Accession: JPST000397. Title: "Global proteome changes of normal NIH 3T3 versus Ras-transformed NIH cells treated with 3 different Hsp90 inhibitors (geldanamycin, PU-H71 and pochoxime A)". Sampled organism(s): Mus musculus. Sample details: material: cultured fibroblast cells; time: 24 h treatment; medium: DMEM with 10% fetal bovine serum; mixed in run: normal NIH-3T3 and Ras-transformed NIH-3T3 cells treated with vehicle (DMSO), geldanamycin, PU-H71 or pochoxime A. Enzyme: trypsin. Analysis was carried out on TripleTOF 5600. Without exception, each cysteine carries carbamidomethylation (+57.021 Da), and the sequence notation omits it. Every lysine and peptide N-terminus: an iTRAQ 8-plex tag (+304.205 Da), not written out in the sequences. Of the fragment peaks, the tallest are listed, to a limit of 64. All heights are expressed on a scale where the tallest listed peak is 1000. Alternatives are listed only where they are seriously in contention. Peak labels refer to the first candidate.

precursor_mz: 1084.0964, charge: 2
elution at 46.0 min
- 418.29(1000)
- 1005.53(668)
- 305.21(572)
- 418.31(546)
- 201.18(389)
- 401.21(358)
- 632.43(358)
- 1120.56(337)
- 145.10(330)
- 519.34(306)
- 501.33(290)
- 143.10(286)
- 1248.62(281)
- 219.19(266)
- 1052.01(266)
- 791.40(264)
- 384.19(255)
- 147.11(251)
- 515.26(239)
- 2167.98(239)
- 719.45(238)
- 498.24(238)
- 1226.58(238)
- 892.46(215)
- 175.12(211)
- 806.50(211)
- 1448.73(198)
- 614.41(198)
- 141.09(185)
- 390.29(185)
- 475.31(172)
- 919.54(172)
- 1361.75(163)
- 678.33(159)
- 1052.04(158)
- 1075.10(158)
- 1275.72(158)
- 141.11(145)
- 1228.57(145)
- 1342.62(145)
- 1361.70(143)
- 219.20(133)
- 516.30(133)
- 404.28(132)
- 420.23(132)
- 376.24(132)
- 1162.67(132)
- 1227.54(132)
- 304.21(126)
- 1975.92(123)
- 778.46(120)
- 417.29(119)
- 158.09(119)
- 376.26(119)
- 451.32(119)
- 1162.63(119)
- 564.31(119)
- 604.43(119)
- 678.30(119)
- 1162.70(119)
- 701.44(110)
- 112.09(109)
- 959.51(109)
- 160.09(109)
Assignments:
ion	m/z
y1	175.12
cleaved tag	305.21
y3-NH3	384.19
y3	401.21
y4-NH3	498.24
b2-H2O	501.33
y4	515.26
b2	519.34
a3	604.43
b3-H2O	614.41
b3	632.43
y5	678.33
b4-H2O	701.44
b4	719.45
y6	791.40
b5	806.50
y7	892.46
y8	1005.53
parent-H2O(2+)	1075.10
y9	1120.56
b8	1162.67
y10	1248.62
b9	1275.72
y11	1361.70
y12	1448.73
Match: ITISSLQDLTLYNPER (99%)
Molecular formula: C89[13C]7H159N24[15N]O31; Monoisotopic mass: 2166.1839 Da; Matched intensity: 45%; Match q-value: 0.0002; From protein: Insulin-like growth factor 2 mRNA-binding protein 1 (Igf2bp1, O88477); Position in protein: 310-325; Protein's organism: Mus musculus; Order not fixed by the main ion series: I1-T2, P14-E15